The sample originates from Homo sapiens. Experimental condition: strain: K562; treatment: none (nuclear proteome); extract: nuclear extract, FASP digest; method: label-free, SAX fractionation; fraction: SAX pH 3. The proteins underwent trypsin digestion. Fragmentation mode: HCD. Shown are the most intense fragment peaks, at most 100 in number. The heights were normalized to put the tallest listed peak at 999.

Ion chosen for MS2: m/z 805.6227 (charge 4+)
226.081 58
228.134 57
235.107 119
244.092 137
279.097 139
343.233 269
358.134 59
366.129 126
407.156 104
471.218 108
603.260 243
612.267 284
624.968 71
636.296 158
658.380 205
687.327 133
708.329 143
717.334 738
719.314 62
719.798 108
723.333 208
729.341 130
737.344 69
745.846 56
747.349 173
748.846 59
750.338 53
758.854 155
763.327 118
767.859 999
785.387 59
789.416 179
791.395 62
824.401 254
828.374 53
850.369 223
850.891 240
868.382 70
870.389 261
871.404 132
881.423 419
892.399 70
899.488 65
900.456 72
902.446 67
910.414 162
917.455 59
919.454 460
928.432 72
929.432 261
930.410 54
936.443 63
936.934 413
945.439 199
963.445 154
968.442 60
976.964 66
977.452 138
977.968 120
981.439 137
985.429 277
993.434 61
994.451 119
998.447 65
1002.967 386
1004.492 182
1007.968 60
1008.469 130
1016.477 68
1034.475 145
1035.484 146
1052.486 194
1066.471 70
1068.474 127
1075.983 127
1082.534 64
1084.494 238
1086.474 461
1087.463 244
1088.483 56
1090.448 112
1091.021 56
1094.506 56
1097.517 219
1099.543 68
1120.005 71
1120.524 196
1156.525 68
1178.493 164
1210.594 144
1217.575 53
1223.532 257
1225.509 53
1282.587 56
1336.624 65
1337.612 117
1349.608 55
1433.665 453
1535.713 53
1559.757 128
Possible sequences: {"LASTGTSEYAAYDQNITPLHTDFSGSSTER": 0.99}
Intensity explained: 58%
Protein: Integrator complex subunit 14 (INTS14, Q96SY0)
Residues: 488-517
Organism: Homo sapiens
Order not shown by the fragments: L1-E8, G25-R30
Ions assigned: 228.134 int(NI), 235.107 int(YA), 244.092 int(DQ), 279.097 int(YD), 358.134 int(DQN), 407.156 int(YDQ), 471.218 int(DQNI), 603.260 y11-H2O²⁺, 612.267 y11²⁺, 636.296 y6, 708.329 y13-H2O²⁺, 717.334 y13²⁺, 723.333 y7, 729.341 b8-H2O, 747.349 b8, 758.854 y14-H2O²⁺, 767.859 y14²⁺, 824.401 y15²⁺, 870.389 y8, 881.423 y16²⁺, 892.399 b9-H2O, 910.414 b9, 936.443 y17-H2O²⁺, 936.934 y17-NH3²⁺, 945.439 y17²⁺, 963.445 b10-H2O, 981.439 b10, 985.429 y9, 994.451 y18-NH3²⁺, 1002.967 y18²⁺, 1034.475 b11-H2O, 1035.484 b11-H2O isotope, 1052.486 b11, 1068.474 y10-H2O, 1075.983 y19-NH3²⁺, 1084.494 y19²⁺, 1086.474 y10, 1120.005 y20²⁺, 1223.532 y11, 1336.624 y12, 1433.665 y13